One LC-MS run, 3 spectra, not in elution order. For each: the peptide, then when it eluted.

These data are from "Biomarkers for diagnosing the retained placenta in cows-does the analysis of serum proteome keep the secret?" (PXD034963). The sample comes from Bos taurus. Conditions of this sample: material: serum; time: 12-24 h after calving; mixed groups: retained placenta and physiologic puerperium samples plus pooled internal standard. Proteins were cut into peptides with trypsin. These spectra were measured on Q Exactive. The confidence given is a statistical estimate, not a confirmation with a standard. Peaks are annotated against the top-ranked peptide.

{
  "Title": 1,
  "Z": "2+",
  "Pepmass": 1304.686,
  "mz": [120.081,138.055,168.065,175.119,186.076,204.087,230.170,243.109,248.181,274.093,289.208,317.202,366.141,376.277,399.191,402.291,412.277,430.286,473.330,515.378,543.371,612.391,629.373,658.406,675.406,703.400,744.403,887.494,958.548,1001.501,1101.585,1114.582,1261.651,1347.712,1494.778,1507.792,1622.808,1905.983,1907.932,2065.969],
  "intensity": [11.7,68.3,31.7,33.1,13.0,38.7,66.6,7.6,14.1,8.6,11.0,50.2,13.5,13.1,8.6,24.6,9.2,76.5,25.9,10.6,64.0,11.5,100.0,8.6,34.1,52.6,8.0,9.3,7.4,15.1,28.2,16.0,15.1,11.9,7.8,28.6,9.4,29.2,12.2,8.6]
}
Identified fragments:
ion	m/z
y1	175.119
y6	629.373
y7	744.403
y10	1001.501
y11	1114.582
y12	1261.651
y14	1507.792
y15	1622.808
y18	1905.983
b1	317.202
b2	430.286
b3	543.371
b4	703.400
b6	887.494
b8	1101.585
b10	1347.712
b11	1494.778
b2-H2O	412.277
a1	289.208
a2	402.291
a3	515.378
a4	675.406
int GGQ	243.109
imm. F	120.081
whole tag	230.170
Top hit: [TMT6plex]-SLLC[Carbamidomethyl]PSVDFVFLGAEDGGQVLR
ID confidence: secure, 99%
RT: 108.6 min

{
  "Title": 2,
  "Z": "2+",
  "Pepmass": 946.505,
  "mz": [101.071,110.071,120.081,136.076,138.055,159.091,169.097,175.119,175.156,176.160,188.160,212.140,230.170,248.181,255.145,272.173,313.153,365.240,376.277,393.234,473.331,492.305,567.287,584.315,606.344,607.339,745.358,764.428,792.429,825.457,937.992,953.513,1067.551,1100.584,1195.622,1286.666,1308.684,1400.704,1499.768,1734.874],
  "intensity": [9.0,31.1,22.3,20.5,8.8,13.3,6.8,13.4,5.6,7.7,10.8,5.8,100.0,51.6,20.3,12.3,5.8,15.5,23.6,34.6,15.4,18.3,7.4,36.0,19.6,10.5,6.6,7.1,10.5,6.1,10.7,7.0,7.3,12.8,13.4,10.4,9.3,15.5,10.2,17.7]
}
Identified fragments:
ion	m/z
y1	175.119
y2	272.173
y6	584.315
y8	825.457
y9	953.513
y10	1100.584
y11	1286.666
y12	1400.704
y13	1499.768
b1	393.234
b2	492.305
b3	606.344
b4	792.429
b6	1067.551
b7	1195.622
b8	1308.684
y2-NH3	255.145
y6-NH3	567.287
a1	365.240
a4	764.428
prec-NH3++	937.992
int AP	169.097
int PGSA	313.153
imm. Q	101.071
imm. F	120.081
imm. Y	136.076
imm. W	159.091
whole tag	230.170
Top hit: [TMT6plex]-YVNWFQQIPGSAPR
ID confidence: secure, 99%
RT: 89.5 min

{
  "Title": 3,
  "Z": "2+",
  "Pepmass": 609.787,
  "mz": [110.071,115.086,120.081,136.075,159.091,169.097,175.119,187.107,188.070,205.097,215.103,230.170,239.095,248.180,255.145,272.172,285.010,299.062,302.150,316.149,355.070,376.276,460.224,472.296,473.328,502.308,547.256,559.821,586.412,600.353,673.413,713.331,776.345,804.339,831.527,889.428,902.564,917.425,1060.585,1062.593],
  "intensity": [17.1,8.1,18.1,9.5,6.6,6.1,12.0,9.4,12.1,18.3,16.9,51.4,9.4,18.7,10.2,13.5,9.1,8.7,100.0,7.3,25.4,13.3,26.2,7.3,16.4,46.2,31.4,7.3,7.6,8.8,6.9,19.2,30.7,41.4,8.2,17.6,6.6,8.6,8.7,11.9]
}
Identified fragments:
ion	m/z
y1	205.097
y2	302.150
b2	460.224
b3	547.256
b5	804.339
b6	917.425
a5	776.345
a6	889.428
imm. W	159.091
whole tag	230.170
Top hit: [TMT6plex]-DDSPC[Carbamidomethyl]IPW
ID confidence: secure, 98%
RT: 92.3 min